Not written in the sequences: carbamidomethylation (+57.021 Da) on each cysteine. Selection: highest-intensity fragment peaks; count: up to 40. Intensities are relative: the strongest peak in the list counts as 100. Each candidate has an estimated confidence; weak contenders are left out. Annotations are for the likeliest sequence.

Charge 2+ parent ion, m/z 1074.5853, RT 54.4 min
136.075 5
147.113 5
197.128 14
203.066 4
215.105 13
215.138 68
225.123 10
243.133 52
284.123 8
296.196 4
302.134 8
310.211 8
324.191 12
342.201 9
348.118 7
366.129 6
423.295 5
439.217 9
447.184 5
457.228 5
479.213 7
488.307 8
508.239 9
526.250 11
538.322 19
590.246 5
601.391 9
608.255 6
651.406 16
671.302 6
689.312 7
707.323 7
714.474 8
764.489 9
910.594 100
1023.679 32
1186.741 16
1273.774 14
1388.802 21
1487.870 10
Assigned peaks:
  136.075 imm Y
  147.113 y1
  284.123 int. VDS-H2O
  302.134 int. VDS
  310.211 int. LPV
  324.191 int. EIV-H2O
  342.201 int. EIV
  348.118 int. DSY-H2O
  366.129 int. DSY
  423.295 int. LPVI
  457.228 int. EIVD
  479.213 int. DSYL
  488.307 y4
  538.322 int. PVILD
  601.391 y5
  651.406 int. PVILDI
  714.474 y6
  910.594 y8
  1023.679 y9
  1186.741 y10
  1273.774 y11
  1388.802 y12
  1487.870 y13
Top hit: [Carbamyl]-SCKEIVDSYLPVILDIIK 98%
Mods: carbamylation on the N-terminus
Precursor error: +0.6 ppm
Intensity explained: 59%
Backbone bonds with an ion: 10 of 17
Organism: Homo sapiens
Neutral mass: 2147.156 Da
Order not shown by the fragments: S1-I5, P11-V12, D15-I17

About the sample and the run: The sample comes from Homo sapiens. Recorded for this sample: material: primary proximal tubular epithelial cells; method: SILAC spike-in (heavy reference), Q Exactive. Fragmentation | HCD.